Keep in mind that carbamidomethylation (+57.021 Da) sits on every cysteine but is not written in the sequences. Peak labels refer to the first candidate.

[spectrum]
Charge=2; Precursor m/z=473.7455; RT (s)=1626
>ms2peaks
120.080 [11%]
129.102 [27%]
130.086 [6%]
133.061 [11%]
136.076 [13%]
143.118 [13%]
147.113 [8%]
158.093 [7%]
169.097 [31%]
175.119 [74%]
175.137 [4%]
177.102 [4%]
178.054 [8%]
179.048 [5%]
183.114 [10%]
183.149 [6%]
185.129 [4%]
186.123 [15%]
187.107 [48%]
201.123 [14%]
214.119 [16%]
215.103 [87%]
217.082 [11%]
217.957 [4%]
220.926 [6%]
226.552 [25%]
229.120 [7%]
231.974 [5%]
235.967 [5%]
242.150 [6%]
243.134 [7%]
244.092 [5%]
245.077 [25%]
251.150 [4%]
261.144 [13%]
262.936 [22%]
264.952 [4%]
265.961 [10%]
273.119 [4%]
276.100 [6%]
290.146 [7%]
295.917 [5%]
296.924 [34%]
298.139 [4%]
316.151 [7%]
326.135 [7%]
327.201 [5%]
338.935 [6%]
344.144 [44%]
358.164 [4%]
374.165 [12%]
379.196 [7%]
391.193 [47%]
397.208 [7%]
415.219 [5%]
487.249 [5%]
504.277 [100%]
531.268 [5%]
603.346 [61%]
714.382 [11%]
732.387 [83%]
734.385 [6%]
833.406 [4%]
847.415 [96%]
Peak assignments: 158.09 (y1-NH3); 175.12 (y1); 187.11 (a2); 201.12 (internal-EV-CO); 215.10 (b2); 217.08 (internal-TD); 229.12 (internal-EV); 245.08 (internal-DE); 273.12 (y2-NH3); 290.15 (y2); 316.15 (a3); 326.14 (b3-H2O); 344.14 (b3); 374.17 (y3-NH3); 391.19 (y3); 487.25 (y4-NH3); 504.28 (y4); 603.35 (y5); 714.38 (y6-H2O); 732.39 (y6); 847.42 (y7)
Peptide call: VDEVITDR
Confidence: 0.99
Competing matches: nothing close
Elemental formula: C39H67N11O16
Calculated mass: 945.4767 Da
Matched intensity: 65%
Backbone bonds with an ion: 7 of 7
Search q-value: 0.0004
From protein: M42 family peptidase (CBS1_04250, A0ABX5QRI4)
Location: 33-40
Organism: Fervidobacterium changbaicum
Neutral mass: 945.476 Da

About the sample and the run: Organism: Fervidobacterium changbaicum. Bead-beating protein extraction, short SDS-PAGE migration, single band excision, cysteine alkylation, trypsin digestion; Exploris 480 data-dependent acquisition, label-free spectral counting. Experimental condition: strain: CBS-1; genome: CP026721. The digestion used trypsin. Tandem mass spectra were obtained on Orbitrap Exploris 480.